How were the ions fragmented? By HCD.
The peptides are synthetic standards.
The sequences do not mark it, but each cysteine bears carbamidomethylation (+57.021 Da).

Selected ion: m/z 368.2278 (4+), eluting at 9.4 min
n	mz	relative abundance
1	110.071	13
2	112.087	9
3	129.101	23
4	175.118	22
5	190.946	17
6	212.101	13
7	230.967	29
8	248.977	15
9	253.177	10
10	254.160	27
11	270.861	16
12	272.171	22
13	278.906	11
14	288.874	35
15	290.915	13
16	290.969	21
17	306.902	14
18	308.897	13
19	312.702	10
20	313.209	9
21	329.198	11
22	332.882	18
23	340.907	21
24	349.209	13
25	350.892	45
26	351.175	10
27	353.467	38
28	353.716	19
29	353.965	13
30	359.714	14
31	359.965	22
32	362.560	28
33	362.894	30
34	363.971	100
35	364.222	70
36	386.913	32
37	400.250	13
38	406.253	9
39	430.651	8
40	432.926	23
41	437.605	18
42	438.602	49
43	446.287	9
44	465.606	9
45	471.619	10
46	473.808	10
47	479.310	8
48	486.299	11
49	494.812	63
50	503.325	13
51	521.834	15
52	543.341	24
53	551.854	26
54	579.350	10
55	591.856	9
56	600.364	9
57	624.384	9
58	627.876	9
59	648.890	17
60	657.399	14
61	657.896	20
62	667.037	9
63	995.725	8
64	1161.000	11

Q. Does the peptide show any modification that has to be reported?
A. No reportable modification.

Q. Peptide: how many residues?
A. 12 residues.

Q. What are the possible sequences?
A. RPNPPRKPVRPR
Confidence: 99%

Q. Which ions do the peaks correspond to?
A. 363.971 is prec-NH3++++, 364.222 is prec-NH3++++ iso1, 494.812 is y(8)-NH3++, 438.602 is y(11)+++, 254.160 is b(2), 551.854 is y(9)++, 543.341 is y(9)-NH3++, 272.171 is y(2), 175.118 is y(1), 657.896 is y(11)++ iso1, 648.890 is y(11)-NH3++, 657.399 is y(11)++, 359.714 is b(6)++, 400.250 is b(10)+++, 503.325 is y(8)++, 351.175 is b(3)-NH3, 312.702 is y(5)++, 406.253 is y(10)+++, 446.287 is y(7)-NH3++, 112.087 is imm R-NH3, 600.364 is y(10)-NH3++, 624.384 is y(5), 479.310 is int(PPRK)

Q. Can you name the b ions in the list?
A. b2, b6 and b10.

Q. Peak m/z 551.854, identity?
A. The peak at m/z 551.854 is assigned to y(9)++, which represents the last 9 residues (PPRKPVRPR), charge 2+.

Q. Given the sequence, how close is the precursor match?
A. The theoretical m/z is 368.2286, which gives an error of -2.1 ppm.

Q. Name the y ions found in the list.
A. y1, y2, y5, y8, y9, y10 and y11.